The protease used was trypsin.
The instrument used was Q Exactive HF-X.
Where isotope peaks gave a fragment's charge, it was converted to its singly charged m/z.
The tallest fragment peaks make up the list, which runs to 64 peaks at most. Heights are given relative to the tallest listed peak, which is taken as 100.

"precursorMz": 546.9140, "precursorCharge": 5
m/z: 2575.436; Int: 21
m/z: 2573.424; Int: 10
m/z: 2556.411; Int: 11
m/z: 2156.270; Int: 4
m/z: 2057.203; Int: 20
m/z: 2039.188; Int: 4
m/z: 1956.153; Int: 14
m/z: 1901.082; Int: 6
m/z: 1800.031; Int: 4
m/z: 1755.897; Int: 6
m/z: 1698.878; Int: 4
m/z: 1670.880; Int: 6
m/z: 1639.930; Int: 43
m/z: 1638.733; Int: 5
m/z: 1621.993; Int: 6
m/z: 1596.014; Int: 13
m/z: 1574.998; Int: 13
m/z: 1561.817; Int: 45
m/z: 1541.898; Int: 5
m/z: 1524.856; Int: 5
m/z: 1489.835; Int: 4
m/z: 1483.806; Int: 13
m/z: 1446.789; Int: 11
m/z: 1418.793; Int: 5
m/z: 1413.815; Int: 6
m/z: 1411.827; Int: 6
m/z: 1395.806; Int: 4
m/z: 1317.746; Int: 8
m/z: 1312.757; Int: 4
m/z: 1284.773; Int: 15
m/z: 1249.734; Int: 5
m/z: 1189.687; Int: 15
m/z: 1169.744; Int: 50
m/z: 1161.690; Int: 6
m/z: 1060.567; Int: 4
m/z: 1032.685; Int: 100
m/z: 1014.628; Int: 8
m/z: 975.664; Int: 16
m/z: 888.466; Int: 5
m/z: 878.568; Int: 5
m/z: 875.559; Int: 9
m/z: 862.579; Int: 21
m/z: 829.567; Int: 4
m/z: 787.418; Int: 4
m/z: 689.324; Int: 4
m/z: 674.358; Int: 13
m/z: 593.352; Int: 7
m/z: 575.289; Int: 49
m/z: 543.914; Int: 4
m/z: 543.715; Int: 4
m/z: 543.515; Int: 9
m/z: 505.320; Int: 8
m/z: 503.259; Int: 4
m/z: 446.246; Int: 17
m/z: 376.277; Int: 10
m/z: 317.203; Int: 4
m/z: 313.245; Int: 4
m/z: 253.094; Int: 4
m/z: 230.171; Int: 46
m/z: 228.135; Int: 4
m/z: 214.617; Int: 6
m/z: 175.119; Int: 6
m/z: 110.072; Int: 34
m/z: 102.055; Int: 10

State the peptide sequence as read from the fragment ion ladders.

The uncharged mass of the precursor at m/z 546.9140 (5+) is 2729.534 Da.

y ladder (C-terminus first), start = water + proton (19.018):
y1 376.277: +357.259 = K(+229.16)
y2 505.320: +129.043 = E
y3 862.579: +357.259 = K(+229.16)
y4 975.664: +113.085 = L/I
y5 1032.685: +57.021 = G
y6 1169.744: +137.059 = H
y7 1284.773: +115.029 = D
y8 1413.815: +129.042 = E
y? 1956.153: +542.338 = unidentified residues
y? 2057.203: +101.050 = T
y? 2156.270: +99.067 = V
The last y ion falls 574.27 short of MH+, which corresponds to unidentified residues

We read the b series from the N-terminus, starting from a proton (1.007):
b1 317.203: +316.196 = S with the terminal +229.16
b2 446.246: +129.043 = E
b3 575.289: +129.043 = E
b4 674.358: +99.069 = V
b? 1189.687: +515.329 = unidentified residues
b? 1317.746: +128.059 = Q
b? 1446.789: +129.043 = E
b? 1561.817: +115.028 = D
b? 1698.878: +137.061 = H
b? 1755.897: +57.019 = G

From b 1189.687, y 1956.153 and the neutral mass: 414.29 = maybe G + K(+229.16); order not shown

These steps get as far as [TMT6plex]-SEEVT<gap 414.29>QEDHGLK[TMT6plex]EK[TMT6plex], leaving the gaps open. Mass does not tell L from I, so L stands for either.

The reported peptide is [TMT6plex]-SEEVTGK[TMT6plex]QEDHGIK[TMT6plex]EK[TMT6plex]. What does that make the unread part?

The gap of 414.29 is GK[TMT6plex], calculated 414.279.
Calculated mass 2729.537 Da; observed 2729.534 Da.

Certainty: 99%
Marked peaks:
* 1032.685 = y5
* 1169.744 = y6
* 575.289 = b3
* 230.171 = intact tag
* 1561.817 = b10
* 110.072 = imm. H
* 862.579 = y3
* 2057.203 = y12
* 446.246 = b2
* 975.664 = y4
* 1284.773 = y7
* 1189.687 = b7
* 1956.153 = y11
* 674.358 = b4
* 1446.789 = b9
* 102.055 = imm. E
* 376.277 = y1
* 543.515 = parent-NH3^5
* 505.320 = y2
* 1317.746 = b8
* 1161.690 = a7
* 1413.815 = y8
* 1755.897 = b12
* 1670.880 = a11
* 1418.793 = a9
* 1524.856 = y9-NH3
* 1698.878 = b11
* 317.203 = b1
* 2156.270 = y13
* 2039.188 = y12-H2O
* 543.715 = parent-NH3^5 M+1
* 253.094 = internal-DH
* 1395.806 = y8-H2O
* 543.914 = parent-NH3^5 M+2